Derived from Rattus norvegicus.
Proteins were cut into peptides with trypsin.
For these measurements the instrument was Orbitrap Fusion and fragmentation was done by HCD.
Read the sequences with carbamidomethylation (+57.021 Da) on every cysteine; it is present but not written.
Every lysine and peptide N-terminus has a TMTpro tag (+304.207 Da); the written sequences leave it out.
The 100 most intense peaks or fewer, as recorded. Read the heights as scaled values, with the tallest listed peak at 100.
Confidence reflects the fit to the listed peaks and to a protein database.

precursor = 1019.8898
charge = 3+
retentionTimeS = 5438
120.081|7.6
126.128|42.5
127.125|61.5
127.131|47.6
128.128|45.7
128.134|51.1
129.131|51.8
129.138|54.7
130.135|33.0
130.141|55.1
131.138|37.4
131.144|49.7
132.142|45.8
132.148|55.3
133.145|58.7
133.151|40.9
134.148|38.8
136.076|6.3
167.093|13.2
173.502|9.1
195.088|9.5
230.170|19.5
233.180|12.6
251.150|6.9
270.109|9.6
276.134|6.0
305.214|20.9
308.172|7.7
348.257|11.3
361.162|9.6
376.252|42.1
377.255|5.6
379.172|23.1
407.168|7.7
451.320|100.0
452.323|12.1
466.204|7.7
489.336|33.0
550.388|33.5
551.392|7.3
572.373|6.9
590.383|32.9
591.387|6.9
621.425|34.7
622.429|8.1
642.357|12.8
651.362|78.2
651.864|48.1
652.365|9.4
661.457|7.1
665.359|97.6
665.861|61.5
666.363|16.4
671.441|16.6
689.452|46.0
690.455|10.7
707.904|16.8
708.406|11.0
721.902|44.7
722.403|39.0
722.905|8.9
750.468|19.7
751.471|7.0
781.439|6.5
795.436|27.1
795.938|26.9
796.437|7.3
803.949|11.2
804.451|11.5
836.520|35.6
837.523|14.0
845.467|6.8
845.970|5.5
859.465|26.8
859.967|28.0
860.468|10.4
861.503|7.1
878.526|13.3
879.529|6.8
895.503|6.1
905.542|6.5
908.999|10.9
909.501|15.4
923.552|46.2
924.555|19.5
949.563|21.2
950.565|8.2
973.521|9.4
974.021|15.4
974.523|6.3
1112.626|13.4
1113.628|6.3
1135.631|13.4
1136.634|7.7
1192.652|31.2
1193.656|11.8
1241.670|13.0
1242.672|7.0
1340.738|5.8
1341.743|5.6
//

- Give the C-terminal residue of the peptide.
  Lysine (K).

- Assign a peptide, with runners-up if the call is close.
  {"AITVFSPDGHLFQVEYAQEAVK": "99%"}

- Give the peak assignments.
  F immonium 120.081
reporter ion 126.128
reporter ion 127.125
reporter ion 127.131
reporter ion 128.128
reporter ion 128.134
reporter ion 129.131
reporter ion 129.138
reporter ion 130.135
reporter ion 130.141
reporter ion 131.138
reporter ion 131.144
reporter ion 132.142
reporter ion 132.148
reporter ion 133.145
reporter ion 133.151
reporter ion 134.148
Y immonium 136.076
GH-CO internal 167.093
GH internal 195.088
HL internal 251.150
PDG internal 270.109
FQ internal 276.134
cleaved tag 305.214
GHL internal 308.172
a(1) 348.257
b(1) 376.252
b(1) isotope 377.255
PDGH internal 407.168
y(1) 451.320
y(1) isotope 452.323
b(2) 489.336
y(2) 550.388
y(2) isotope 551.392
b(3)-H2O 572.373
b(3) 590.383
b(3) isotope 591.387
y(3) 621.425
y(3) isotope 622.429
a(4) 661.457
b(10)++ 665.359
b(10)++ isotope 665.861
b(10)++ 2nd isotope 666.363
b(4)-H2O 671.441
b(4) 689.452
b(4) isotope 690.455
b(11)++ 721.902
b(11)++ isotope 722.403
b(11)++ 2nd isotope 722.905
y(4) 750.468
y(4) isotope 751.471
b(12)++ 795.436
b(12)++ isotope 795.938
b(12)++ 2nd isotope 796.437
b(5) 836.520
b(5) isotope 837.523
b(13)++ 859.465
b(13)++ isotope 859.967
b(13)++ 2nd isotope 860.468
y(5)-NH3 861.503
y(5) 878.526
y(5) isotope 879.529
b(6)-H2O 905.542
b(14)++ 908.999
b(14)++ isotope 909.501
b(6) 923.552
b(6) isotope 924.555
y(6) 949.563
y(6) isotope 950.565
b(15)++ 973.521
b(15)++ isotope 974.021
b(15)++ 2nd isotope 974.523
y(7) 1112.626
y(7) isotope 1113.628
b(8) 1135.631
b(8) isotope 1136.634
b(9) 1192.652
b(9) isotope 1193.656
y(8) 1241.670
y(8) isotope 1242.672
y(9) 1340.738
y(9) isotope 1341.743

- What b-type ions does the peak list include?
  b1, b2, b3, b4, b5, b6, b8, b9, b10, b11, b12, b13, b14 and b15.